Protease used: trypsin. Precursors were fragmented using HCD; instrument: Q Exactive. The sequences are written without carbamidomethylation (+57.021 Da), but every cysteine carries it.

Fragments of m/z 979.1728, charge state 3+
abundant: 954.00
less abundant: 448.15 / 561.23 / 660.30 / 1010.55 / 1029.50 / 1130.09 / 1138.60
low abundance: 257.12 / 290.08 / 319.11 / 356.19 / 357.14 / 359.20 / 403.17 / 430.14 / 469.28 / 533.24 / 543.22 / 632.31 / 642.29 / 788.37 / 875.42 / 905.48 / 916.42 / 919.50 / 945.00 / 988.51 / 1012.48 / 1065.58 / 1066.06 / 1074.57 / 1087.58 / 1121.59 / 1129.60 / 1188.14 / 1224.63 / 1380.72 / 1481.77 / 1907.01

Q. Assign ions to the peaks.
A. 257.12 -> int QQ | 290.08 -> int CE | 319.11 -> b3 | 356.19 -> int VQQ | 359.20 -> y3 | 403.17 -> int CEL | 430.14 -> b4-18 | 448.15 -> b4 | 469.28 -> int LVQQ | 533.24 -> a5 | 543.22 -> b5-18 | 561.23 -> b5 | 632.31 -> a6 | 642.29 -> b6-18 | 660.30 -> b6 | 788.37 -> b7 | 875.42 -> y8 | 905.48 -> y18^2 | 916.42 -> b8 | 945.00 -> y19-18^2 | 954.00 -> y19^2 | 988.51 -> y9 | 1010.55 -> y20^2 | 1012.48 -> b9-17 | 1029.50 -> b9 | 1087.58 -> y10 | 1188.14 -> y23^2 | 1224.63 -> y11 | 1380.72 -> y13 | 1481.77 -> y14 | 1907.01 -> y19

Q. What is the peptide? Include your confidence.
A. SACELVQQIPGGTLTGVHVISQETAPSR
Assignment confidence: 99%
Alternative assignments: -